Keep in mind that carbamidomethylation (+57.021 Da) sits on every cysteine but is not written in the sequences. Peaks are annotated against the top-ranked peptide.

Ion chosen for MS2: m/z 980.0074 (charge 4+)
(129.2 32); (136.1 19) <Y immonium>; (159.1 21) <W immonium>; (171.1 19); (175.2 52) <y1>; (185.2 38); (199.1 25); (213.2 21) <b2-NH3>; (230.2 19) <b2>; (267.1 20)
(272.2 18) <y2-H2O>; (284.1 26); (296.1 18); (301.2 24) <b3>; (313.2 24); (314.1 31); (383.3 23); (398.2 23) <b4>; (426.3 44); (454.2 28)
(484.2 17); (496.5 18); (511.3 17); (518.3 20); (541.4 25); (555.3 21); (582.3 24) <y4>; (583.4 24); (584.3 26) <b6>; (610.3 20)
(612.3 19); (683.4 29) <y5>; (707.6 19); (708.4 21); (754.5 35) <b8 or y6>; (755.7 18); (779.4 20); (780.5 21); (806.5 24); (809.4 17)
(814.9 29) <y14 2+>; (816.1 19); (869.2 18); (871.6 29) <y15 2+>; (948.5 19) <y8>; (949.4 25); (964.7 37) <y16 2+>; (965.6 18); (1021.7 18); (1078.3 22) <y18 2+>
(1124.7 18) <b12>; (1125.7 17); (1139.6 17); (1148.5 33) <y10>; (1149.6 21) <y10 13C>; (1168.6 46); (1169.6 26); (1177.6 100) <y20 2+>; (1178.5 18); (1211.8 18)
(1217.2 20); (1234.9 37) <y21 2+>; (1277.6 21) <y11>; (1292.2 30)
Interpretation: TKAPSVVAGPTDLVIDPTNLWLTIHESIGHATEYDR, 99%
Calculated mass: 3916.0007 Da
Matched intensity: 42%
Backbone bonds with an ion: 17 of 35
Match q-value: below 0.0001
Protein: Modulator of DNA gyrase (MSMEG_4464, A0R0P9)
Residues: 243-278
Stretches of unproven order: T1-K2, S5-V6, V7-D12, L13-I15, P17-T18, N19-L20, T23-H25, S27-I28, G29-A31, E33-D35

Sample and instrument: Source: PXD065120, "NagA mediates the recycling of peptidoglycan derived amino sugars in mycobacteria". The specimen is from Mycolicibacterium smegmatis. Conditions of this sample: material: whole cells; medium: Middlebrook 7H9; time: mid-exponential phase (OD600 0.8); genotype: wild type. Proteolysis was carried out with trypsin. Instrument: Orbitrap Fusion. Fragment m/z values are accurate only to about 0.5.